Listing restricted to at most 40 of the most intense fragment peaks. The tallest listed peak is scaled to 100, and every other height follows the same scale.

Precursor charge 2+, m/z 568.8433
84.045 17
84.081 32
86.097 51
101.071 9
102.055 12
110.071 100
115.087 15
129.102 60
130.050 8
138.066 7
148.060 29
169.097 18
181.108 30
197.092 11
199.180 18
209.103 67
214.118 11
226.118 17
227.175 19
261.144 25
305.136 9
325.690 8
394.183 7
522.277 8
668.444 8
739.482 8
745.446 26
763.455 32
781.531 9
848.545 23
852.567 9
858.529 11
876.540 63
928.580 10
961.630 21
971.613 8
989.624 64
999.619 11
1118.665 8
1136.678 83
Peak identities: immonium H at 110.071, prec at 1136.678, b2 at 209.103, b9 at 989.624, b8 at 876.540, immonium L/I at 86.097, immonium K-NH3 at 84.081, b7 at 763.455, a2 at 181.108, y1 at 148.060, b7-H2O at 745.446, y2 at 261.144, a8 at 848.545, a9 at 961.630, internal IL at 227.175, internal IL-CO at 199.180, immonium E-H2O at 84.045, immonium E at 102.055, y9 at 999.619, b8-H2O at 858.529, y8 at 928.580, b3-H2O at 305.136, b6++ at 325.690, y1-H2O at 130.050, b9-H2O at 971.613, b5 at 522.277, b4 at 394.183
Top candidate: HANAKKILLE 99%
Modified residues: none
Formula: C51H89N15O14
Theoretical neutral mass: 1135.6713 Da
Precursor error: +0.6 ppm
Explained intensity: 81%
Backbone bonds with an ion: 8 of 9
Taxon: Homo sapiens

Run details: Taxon: Homo sapiens. The sample: strain: HEK 293T cells (expression host); material: purified recombinant Sgk3 protein; extract: GluC digest. Cleavage enzyme: Glu-C. Note that the instrument was Q Exactive. Peaks come from MaxQuant's processed lists, in which most multiply charged fragments are given as 1+.